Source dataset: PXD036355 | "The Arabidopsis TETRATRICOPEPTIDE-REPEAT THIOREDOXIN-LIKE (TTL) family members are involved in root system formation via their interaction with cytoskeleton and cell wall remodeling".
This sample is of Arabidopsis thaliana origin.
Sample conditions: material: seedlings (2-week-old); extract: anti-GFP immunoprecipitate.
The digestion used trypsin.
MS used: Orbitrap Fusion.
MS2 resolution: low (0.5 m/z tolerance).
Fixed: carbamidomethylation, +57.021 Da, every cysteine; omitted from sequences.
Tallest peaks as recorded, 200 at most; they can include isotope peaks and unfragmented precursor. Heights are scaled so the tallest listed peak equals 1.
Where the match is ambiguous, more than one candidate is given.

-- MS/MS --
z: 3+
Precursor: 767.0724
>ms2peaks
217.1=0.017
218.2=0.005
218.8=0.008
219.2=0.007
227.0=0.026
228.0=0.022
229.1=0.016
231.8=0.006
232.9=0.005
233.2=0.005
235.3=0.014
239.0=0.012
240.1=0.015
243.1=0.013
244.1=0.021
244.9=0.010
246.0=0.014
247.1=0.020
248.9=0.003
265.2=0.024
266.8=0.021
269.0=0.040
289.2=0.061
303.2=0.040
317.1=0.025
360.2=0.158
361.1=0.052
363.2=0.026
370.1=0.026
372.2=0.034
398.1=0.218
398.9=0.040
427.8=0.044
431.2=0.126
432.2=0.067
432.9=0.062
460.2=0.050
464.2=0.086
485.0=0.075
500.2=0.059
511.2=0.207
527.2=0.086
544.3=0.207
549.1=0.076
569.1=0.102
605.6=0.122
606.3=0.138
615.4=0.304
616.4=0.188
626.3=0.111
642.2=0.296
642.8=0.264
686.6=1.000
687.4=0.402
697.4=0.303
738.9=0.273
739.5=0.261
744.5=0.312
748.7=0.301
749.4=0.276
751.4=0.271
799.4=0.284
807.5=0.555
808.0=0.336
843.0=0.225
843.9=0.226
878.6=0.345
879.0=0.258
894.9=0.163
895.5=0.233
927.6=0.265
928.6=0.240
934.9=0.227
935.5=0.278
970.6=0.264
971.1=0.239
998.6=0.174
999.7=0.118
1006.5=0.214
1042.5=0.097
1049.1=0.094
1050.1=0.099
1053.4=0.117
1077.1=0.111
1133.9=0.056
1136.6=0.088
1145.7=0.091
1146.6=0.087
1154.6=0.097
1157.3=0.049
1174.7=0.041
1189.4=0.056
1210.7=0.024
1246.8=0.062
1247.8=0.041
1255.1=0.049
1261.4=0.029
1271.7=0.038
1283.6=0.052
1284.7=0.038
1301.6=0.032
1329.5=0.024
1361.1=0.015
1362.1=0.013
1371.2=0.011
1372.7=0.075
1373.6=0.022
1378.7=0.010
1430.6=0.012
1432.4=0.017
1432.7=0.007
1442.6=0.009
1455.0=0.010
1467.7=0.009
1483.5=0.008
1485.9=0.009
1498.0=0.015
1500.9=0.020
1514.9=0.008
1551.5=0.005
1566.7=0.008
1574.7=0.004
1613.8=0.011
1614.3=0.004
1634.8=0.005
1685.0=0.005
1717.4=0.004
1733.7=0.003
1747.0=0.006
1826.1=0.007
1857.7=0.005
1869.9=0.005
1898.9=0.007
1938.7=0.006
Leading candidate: (+26.02)-AGGGEISQQQATFAQIAAIAAAAK
Reliability: 0.75
Observed mass: 2298.195 Da
Marked peaks: 686.6 y8, 807.5 b16(2+), 878.6 b18(2+), 615.4 y7, 642.2 b13-H2O(2+), 799.4 y9, 927.6 y10, 970.6 b20(2+), 895.5 y18(2+), 934.9 b19(2+), 398.1 b5, 1006.5 b21(2+), 511.2 b6, 544.3 y6, 998.6 y11, 360.2 y4, 431.2 y5, 999.7 y11+i, 1053.4 b11, 1077.1 b23(2+), 1154.6 b12, 1145.7 y12, 1136.6 b12-H2O, 464.2 y10(2+), 1372.7 b14, 1246.8 y13, 289.2 y3, 361.1 y4+i, 1283.6 b13-H2O, 1247.8 y13+i, 269.0 b4, 1284.7 b13-H2O+i, 1301.6 b13, 370.1 a5, 1373.6 b14+i, 1500.9 b15